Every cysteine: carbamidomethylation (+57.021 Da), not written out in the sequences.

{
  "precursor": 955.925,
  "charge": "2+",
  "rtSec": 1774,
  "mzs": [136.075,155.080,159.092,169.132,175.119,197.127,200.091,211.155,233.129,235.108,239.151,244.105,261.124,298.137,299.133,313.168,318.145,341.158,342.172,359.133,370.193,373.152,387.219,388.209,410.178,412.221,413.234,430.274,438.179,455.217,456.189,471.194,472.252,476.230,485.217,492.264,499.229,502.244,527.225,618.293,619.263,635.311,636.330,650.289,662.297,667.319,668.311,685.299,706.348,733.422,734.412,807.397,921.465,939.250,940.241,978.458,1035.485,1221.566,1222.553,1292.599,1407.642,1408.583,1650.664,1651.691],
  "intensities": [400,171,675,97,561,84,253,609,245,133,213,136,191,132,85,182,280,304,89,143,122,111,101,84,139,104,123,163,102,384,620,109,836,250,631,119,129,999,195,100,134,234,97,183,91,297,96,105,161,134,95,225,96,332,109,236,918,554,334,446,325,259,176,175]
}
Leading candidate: YPGWDAWGGNTAYPAER [0.99]
PTMs: none
Calculated mass: 1909.8384 Da
Explained intensity: 53%
Backbone bonds with an ion: 12 of 16
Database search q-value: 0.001
Source protein: Beta-crystallin A4 (Cryba4, Q9JJV0)
Organism: Mus musculus
Interpreted peaks:
175.119: y1
472.252: y4
635.311: y5
706.348: y6
807.397: y7
978.458: y9
1035.485: y10
1221.566: y11
1292.599: y12
1407.642: y13
261.124: b2
318.145: b3
455.217: y4-NH3
618.293: y5-NH3
233.129: a2
155.080: int. PG
235.108: int. AY
298.137: int. PAE
341.158: int. PGW
359.133: int. GWD
373.152: int. WDA
456.189: int. PGWD
527.225: int. PGWDA
136.075: imm Y
159.092: imm W

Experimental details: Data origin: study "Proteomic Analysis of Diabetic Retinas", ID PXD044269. This sample is of Mus musculus origin. Sample details: strain: C57BL/6J; material: retina; extract: global proteome (no glycan enrichment). Protease for the digest: trypsin. Precursors were fragmented using HCD; instrument: LTQ Orbitrap Velos.